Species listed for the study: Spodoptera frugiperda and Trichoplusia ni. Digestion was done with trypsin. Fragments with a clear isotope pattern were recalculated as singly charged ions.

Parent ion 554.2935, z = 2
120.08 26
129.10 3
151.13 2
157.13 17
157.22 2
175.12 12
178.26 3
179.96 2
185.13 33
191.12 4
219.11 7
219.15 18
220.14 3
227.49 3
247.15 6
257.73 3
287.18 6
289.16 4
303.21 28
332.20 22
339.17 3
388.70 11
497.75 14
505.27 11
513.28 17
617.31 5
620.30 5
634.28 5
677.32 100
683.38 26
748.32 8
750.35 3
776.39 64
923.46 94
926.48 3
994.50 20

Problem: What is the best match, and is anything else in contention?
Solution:
#1 IAFVGDSDKR - confident, 99%

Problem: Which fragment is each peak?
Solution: y6 at 677.32, y8 at 923.46, y7 at 776.39, b2 at 185.13, y2 at 303.21, F immonium at 120.08, b3 at 332.20, y9 at 994.50, internal FV-CO at 219.15, a2 at 157.13, y9++ at 497.75, y1 at 175.12, y7++ at 388.70, y4 at 505.27, internal AF at 219.11, internal FV at 247.15, y5 at 620.30, internal AF-CO at 191.12, y6++ at 339.17

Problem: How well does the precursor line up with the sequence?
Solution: m/z calculated: 554.2933. Resulting error: +0.4 ppm.